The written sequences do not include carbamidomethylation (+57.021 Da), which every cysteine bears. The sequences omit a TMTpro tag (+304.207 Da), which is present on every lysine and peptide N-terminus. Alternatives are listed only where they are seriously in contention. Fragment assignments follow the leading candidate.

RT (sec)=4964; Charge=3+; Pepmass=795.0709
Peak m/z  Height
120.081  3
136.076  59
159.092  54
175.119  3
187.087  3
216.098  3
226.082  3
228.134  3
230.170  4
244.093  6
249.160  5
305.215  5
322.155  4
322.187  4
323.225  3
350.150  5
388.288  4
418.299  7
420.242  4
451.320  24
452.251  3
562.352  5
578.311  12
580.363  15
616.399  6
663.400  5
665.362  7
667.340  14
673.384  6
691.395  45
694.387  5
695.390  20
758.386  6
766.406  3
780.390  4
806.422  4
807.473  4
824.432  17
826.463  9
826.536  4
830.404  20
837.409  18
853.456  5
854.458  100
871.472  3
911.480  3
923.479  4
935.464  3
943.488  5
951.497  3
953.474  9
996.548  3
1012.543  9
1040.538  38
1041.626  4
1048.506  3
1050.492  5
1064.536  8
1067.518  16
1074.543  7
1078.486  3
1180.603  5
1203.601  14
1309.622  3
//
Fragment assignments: 451.320: y1 +K; 580.363: y2 +E; 695.390: y3 +D; 824.432: y4 +E; 953.474: y5 +E; 1067.518: y6 +N; 1180.603: y7 +I; 420.242: b1 +D; 578.311: b3 +AS; 691.395: b4 +L; 854.458: b5 +Y; 1040.538: b6 +W; 1203.601: b7 +Y; 562.352: y2-H2O; 806.422: y4-H2O; 935.464: y5-H2O; 1050.492: y6-NH3; 673.384: b4-H2O; 663.400: a4; 826.463: a5; 1012.543: a6; 216.098: internal-NE-CO; 226.082: internal-NE-H2O; 228.134: internal-IN; 244.093: internal-NE; 322.155: internal-YW-CO; 350.150: internal-YW; 136.076: imm. Y; 159.092: imm. W; 305.215: tag ion
Proposed sequence: DASLYWYINEEDEK (very high, 99%)
Molecular formula: C96[13C]14H161N19[15N]4O35
Explained intensity: 73%
Bonds covered: 12 of 13
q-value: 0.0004
Source protein: Connector enhancer of kinase suppressor of ras 2 (Cnksr2, Q9Z1T4)
Residues: 600-613
Taxon: Rattus norvegicus
Observed mass: 2382.191 Da

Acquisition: Derived from Rattus norvegicus. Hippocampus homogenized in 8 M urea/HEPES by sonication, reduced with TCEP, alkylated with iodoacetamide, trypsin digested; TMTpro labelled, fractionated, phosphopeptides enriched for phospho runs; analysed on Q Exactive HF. Sample details: material: hippocampus; time: young adult (8 weeks old at start); tmt mix: ethanol gavage and water gavage rats; fraction: 19. Proteins were subjected to digestion with trypsin. The measurements were made on Q Exactive HF.